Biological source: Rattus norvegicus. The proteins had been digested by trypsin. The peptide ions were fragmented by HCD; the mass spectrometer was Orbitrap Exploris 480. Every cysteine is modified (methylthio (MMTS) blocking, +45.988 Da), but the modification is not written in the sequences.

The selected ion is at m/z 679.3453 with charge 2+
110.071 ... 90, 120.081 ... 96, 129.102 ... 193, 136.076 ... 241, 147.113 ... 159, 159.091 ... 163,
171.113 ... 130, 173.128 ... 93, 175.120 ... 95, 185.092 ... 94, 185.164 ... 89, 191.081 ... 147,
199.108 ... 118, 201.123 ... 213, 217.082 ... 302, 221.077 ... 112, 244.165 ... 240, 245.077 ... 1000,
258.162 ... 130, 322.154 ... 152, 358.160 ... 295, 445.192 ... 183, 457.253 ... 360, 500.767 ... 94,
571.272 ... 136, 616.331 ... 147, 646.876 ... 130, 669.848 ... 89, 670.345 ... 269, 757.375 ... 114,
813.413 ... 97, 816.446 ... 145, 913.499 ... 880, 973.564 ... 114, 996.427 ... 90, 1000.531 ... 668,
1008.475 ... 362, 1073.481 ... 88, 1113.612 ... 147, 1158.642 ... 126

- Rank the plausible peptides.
  DEISPSLSADVPK (very high)

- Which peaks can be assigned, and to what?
  y1 147.113; y2 244.165; y6 616.331; y8 816.446; y9 913.499; y9++ 457.253; y10 1000.531; y10++ 500.767; y11 1113.612; b2 245.077; b3 358.160; b4 445.192; y1-H2O 129.102; a2 217.082; precursor-H2O++ 670.345; int(IS-CO) 173.128; int(SP) 185.092; int(IS) 201.123; int(PSLSAD) 571.272

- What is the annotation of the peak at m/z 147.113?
  m/z 147.113: y1, the last residue (K), charge 1+.

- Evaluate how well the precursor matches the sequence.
  The error is -0.9 ppm relative to the theoretical m/z of 679.3459.

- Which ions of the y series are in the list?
  y1, y2, y6, y8, y9, y10 and y11.